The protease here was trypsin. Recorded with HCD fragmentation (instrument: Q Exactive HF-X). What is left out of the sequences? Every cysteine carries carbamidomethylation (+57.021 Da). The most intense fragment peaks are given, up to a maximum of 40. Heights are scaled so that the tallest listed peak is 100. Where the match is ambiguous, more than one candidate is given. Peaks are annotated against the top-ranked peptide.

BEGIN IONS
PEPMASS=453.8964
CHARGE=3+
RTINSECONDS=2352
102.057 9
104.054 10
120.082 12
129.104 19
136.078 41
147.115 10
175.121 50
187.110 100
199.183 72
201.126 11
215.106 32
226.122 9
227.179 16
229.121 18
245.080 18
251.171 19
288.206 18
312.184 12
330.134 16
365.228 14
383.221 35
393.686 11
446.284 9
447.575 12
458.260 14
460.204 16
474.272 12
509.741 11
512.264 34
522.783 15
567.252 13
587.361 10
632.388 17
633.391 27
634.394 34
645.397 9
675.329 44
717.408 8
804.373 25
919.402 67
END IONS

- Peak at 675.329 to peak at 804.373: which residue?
  Difference 129.044, in line with glutamate (E) (residue mass 129.043).

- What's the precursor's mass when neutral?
  Neutral mass: 1358.667 Da; formula: (m/z − 1.00728) × 3.

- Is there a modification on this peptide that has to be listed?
  No, nothing to report.

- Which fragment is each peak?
  102.057 -> immonium E, 136.078 -> immonium Y, 175.121 -> y1, 187.110 -> internal DV-28, 199.183 -> a2, 201.126 -> internal LD-28, 215.106 -> internal DV, 227.179 -> b2, 229.121 -> internal LD, 245.080 -> internal DE, 312.184 -> y2, 330.134 -> internal DVD, 383.221 -> y3, 393.686 -> y6-18^2, 460.204 -> y7^2, 509.741 -> y8^2, 512.264 -> y4, 567.252 -> y9^2, 675.329 -> y5, 804.373 -> y6, 919.402 -> y7

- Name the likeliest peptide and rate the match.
  LLDVDEYEAHR (99%)

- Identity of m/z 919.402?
  m/z 919.402 is assigned as y7, that is, the last 7 residues (DEYEAHR), charge 1+.

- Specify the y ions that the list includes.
  y1, y2, y3, y4, y5, y6, y7, y8 and y9.

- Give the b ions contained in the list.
  b2.